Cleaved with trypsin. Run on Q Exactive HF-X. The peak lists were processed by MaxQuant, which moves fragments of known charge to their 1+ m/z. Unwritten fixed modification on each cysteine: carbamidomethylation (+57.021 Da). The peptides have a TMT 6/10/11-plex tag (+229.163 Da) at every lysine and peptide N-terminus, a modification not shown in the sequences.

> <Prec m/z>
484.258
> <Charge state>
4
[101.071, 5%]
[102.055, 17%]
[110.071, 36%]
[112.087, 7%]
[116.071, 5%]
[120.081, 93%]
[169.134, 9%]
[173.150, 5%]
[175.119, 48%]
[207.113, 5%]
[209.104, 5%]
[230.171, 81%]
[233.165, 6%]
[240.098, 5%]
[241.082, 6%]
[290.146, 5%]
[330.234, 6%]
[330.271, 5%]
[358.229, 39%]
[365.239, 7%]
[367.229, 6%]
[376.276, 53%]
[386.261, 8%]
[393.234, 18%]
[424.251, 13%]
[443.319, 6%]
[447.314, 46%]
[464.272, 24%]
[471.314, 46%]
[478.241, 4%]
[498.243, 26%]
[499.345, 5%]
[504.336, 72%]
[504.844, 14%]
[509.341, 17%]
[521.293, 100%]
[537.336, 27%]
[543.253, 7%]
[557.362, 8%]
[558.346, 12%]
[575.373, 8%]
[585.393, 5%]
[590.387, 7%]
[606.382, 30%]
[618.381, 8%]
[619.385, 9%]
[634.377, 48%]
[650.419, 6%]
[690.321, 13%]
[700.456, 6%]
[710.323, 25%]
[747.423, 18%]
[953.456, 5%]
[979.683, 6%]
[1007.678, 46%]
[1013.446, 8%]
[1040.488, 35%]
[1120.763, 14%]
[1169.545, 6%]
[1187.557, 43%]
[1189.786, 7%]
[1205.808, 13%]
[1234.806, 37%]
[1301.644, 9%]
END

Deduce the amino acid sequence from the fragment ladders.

The precursor at m/z 484.258 with charge 4+ has a neutral mass of 1933.003 Da.

We read the y series from the C-terminus, starting from water plus a proton (19.018):
y1 175.119: +156.101 = R
y2 290.146: +115.027 = D
y4 498.243: +208.097 = a gap that may be A + H (this step gives no order)
y6 710.323: +212.080 = a gap that may be D + P (this step gives no order)
y8 953.456: +243.133 = a gap that may be R + S (this step gives no order)
y9 1040.488: +87.032 = S
y10 1187.557: +147.069 = F
Gap from the last y ion to MH+: 746.45 = a gap that may be C(+57.02) + K(+229.16), after taking off the terminal +229.16 (this step gives no order)

b-ion ladder, read starting at the N-terminus, from a single proton (1.007):
b1 393.234: +392.227 = Y with the terminal +229.16
b2 464.272: +71.038 = A
b3 521.293: +57.021 = G
b4 634.377: +113.084 = L/I

b 634.377 plus y 1187.557 differs from the neutral mass plus two protons by 113.08 = L/I

Reading, N- to C-terminus: YAGLLFS<gap 243.133><gap 212.080><gap 208.097>DR (unresolved stretches are given as masses). Mass does not tell L from I, so L stands for either.

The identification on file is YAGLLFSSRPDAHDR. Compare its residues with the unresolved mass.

243.133 = SR (calculated 243.133)
212.080 = PD (calculated 212.080)
208.097 = AH (calculated 208.096)
Total: 1933.001 Da calculated, 1933.003 Da from the precursor.

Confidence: confident
Annotation: 110.071 -> immonium H; 112.087 -> immonium R-17; 120.081 -> immonium F; 175.119 -> y1; 230.171 -> tag ion; 290.146 -> y2; 365.239 -> a1; 393.234 -> b1; 464.272 -> b2; 478.241 -> int FSSR; 498.243 -> y4; 521.293 -> b3; 606.382 -> a4; 634.377 -> b4; 710.323 -> y6; 953.456 -> y8; 1040.488 -> y9; 1169.545 -> y10-18; 1187.557 -> y10